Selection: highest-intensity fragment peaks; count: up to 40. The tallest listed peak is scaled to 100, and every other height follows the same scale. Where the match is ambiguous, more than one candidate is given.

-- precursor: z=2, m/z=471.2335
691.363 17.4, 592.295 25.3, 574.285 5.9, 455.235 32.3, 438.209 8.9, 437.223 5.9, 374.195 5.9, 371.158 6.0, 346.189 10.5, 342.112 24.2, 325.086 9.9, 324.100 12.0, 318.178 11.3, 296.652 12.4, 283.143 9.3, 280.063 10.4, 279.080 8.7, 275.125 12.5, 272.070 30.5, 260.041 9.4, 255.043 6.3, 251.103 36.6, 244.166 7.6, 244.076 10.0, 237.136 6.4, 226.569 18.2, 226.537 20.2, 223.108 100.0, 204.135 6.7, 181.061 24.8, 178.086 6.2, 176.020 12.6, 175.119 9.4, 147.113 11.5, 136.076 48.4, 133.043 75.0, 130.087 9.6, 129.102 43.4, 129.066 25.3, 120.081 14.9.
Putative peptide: SYVHHNGK - 0.99
Mods: none; Theoretical neutral mass: 940.4515 Da; Matched intensity: 53%; Cleavages seen: 6 of 7; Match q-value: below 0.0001; Peptide ends: one end was not made by the enzyme
Annotated peaks:
223.108: a2
136.076: immonium Y
129.102: y1-H2O
251.103: b2
455.235: y4
592.295: y5
691.363: y6
275.125: int(HH)
296.652: y5^2
147.113: y1
318.178: y3
346.189: y6^2
130.087: y1-NH3
438.209: y4-NH3
204.135: y2
237.136: int(VH)
437.223: y4-H2O
374.195: int(VHH)

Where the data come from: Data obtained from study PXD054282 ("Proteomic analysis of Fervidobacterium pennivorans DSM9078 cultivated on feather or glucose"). In terms of species, the sample is from Fervidobacterium pennivorans DSM 9078. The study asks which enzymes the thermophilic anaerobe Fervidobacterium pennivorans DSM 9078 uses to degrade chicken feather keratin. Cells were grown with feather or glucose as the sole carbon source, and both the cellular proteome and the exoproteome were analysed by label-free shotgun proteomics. Experimental condition: strain: DSM 9078; genome: CP003260. Digestion of the proteins employed trypsin. Instrument used: Orbitrap Exploris 480.